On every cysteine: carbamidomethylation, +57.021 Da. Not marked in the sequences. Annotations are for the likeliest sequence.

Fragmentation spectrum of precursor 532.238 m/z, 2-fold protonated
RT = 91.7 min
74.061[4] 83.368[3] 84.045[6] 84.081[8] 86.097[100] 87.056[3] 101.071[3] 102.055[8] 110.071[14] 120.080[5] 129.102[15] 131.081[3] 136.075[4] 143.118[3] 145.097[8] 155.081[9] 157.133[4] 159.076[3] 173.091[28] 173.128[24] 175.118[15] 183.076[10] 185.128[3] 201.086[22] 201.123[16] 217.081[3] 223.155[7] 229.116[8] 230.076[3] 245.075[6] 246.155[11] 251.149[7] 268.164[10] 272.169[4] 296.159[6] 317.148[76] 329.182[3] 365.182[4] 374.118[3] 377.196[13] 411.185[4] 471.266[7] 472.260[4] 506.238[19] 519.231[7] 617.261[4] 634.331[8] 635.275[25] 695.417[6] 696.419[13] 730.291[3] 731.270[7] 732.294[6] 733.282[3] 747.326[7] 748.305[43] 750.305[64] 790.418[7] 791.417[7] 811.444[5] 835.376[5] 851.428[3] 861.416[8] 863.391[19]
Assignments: 84.045 is immonium E-H2O, 86.097 is immonium L/I, 102.055 is a1+, 157.133 is AI-CO internal, 173.091 is a2+, 175.118 is y1+, 183.076 is b2-H2O+, 185.128 is AI internal, 201.086 is b2+, 201.123 is ID-CO internal, 217.081 is DE-CO internal, 229.116 is ID internal, 245.075 is DE internal, 246.155 is y2+, 296.159 is b3-H2O+, 374.118 is DEE internal, 377.196 is y3+, 411.185 is b4-H2O+, 506.238 is y4+, 635.275 is y5+, 732.294 is y6-H2O+, 733.282 is y6-NH3+, 750.305 is y6+, 863.391 is y7+
Assignment: EAIDEEMAR - 0.99
Modifications: none
Chemical formula: C42H70N12O18S
Calculated monoisotopic mass: 1062.4652 Da
Intensity explained: 52%
Neutral mass: 1062.461 Da

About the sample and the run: Recorded for this sample: organism: Synechococcus; treatment: cyanophage infection. Cleavage enzyme: trypsin. Recorded with HCD fragmentation (instrument: Q Exactive).